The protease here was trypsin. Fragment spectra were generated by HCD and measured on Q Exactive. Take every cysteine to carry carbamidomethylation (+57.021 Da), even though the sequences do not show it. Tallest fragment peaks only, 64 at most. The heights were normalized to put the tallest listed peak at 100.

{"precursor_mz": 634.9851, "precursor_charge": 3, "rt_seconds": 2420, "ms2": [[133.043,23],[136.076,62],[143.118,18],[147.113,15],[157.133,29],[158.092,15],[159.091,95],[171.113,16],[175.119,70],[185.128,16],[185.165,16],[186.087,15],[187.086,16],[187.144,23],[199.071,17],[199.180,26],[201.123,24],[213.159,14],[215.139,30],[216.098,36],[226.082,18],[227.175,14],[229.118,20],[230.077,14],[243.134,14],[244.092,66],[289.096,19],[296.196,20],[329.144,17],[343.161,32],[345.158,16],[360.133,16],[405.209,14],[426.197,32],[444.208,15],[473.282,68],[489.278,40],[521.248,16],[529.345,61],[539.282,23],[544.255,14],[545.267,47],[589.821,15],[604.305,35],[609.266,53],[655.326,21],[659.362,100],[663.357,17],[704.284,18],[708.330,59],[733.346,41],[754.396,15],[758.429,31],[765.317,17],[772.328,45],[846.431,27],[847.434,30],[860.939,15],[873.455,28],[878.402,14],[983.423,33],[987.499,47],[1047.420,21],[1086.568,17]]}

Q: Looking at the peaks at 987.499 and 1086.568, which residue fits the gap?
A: That is a gap of 99.069, so it matches valine (V) (residue mass 99.068).

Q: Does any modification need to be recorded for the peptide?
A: The answer is no.

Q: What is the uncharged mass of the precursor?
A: Subtract 1.00728 from the m/z and multiply the result by 3: 1901.933 Da.

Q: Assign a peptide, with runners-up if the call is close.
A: ALCAGACIVNDVWGLQR
Chance of being right: 0.99

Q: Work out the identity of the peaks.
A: 175.119 (y1), 473.282 (y4), 659.362 (y5), 758.429 (y6), 873.455 (y7), 987.499 (y8), 1086.568 (y9), 185.128 (b2), 345.158 (b3), 544.255 (b6), 704.284 (b7), 158.092 (y1-NH3), 157.133 (a2), 289.096 (internal CAG), 329.144 (internal VND), 360.133 (internal CAGA), 133.043 (C(cam) immonium), 159.091 (W immonium)

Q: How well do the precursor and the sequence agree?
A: Error in ppm: +5.0 (calculated m/z 634.9820).

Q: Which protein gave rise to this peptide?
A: Dihydropteroate synthase (Cthe_2581, A3DIK2, Acetivibrio thermocellus), residues 230 to 246.

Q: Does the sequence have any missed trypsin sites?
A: No, none.